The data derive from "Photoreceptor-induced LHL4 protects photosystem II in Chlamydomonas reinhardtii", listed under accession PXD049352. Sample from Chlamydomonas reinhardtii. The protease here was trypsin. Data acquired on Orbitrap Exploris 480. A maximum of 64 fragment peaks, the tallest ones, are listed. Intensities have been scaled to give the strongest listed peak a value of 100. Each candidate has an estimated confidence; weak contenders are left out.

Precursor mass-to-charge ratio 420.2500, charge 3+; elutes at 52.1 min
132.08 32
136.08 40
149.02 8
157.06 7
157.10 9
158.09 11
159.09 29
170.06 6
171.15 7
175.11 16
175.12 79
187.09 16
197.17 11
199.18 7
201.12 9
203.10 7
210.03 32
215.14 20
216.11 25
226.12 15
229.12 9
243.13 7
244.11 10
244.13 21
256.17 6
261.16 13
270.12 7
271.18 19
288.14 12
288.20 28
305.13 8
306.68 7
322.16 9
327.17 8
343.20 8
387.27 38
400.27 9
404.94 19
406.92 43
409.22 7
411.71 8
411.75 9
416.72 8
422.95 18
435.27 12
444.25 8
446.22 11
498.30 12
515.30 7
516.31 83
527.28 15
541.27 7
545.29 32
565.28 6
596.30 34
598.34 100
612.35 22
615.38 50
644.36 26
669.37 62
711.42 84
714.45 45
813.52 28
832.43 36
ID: TTDKVVVEVLR (0.99)
Modified residues: none; Chemical formula: C55H99N15O18; Theoretical neutral mass: 1257.7293 Da; Cleavages seen: 8 of 10; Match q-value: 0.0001; Order not fixed by the main ion series: D3-K4
Fragment annotation: 175.12: y1 | 288.20: y2 | 387.27: y3 | 516.31: y4 | 615.38: y5 | 714.45: y6 | 813.52: y7 | 203.10: b2 | 446.22: b4 | 545.29: b5 | 644.36: b6 | 158.09: y1-NH3 | 271.18: y2-NH3 | 498.30: y4-H2O | 527.28: b5-H2O | 175.11: a2 | 343.20: internal DKV | 444.25: internal TDKV